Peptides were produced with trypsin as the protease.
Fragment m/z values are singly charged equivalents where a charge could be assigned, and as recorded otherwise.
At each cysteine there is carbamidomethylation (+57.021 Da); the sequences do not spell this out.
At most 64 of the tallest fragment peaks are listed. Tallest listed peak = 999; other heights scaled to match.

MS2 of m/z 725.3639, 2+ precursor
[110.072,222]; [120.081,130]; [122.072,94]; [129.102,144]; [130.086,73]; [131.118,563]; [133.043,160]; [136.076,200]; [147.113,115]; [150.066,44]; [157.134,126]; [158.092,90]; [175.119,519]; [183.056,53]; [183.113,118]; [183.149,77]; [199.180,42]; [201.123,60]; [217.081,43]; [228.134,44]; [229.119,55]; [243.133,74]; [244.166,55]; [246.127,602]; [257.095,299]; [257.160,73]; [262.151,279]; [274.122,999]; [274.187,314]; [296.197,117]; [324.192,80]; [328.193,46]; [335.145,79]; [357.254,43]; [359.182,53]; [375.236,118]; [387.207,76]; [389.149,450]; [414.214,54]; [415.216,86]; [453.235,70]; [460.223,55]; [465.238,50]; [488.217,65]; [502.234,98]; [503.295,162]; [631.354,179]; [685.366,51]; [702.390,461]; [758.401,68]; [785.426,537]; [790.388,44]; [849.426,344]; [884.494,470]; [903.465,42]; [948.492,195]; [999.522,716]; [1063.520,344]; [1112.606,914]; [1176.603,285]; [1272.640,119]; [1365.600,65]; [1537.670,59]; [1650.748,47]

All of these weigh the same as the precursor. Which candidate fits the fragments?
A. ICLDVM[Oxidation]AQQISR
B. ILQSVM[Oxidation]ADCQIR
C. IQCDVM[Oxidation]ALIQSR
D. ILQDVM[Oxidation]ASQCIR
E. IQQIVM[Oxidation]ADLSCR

The answer is A, ICLDVM[Oxidation]AQQISR. Matched b and y fragment ions: 13 for A, 1 for B, 3 for C, 1 for D and 2 for E.

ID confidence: 0.99
Ion assignments:
* 175.119 = y1
* 262.151 = y2
* 375.236 = y3
* 503.295 = y4
* 631.354 = y5
* 702.390 = y6
* 849.426 = y7
* 948.492 = y8
* 1063.520 = y9
* 1176.603 = y10
* 274.122 = b2
* 387.207 = b3
* 502.234 = b4
* 158.092 = y1-NH3
* 685.366 = y6-NH3
* 785.426 = y7-CH4SO
* 884.494 = y8-CH4SO
* 999.522 = y9-CH4SO
* 1112.606 = y10-CH4SO
* 1272.640 = y11-CH4SO
* 246.127 = a2
* 389.149 = int CLD
* 488.217 = int CLDV
* 133.043 = Imm-C(cam)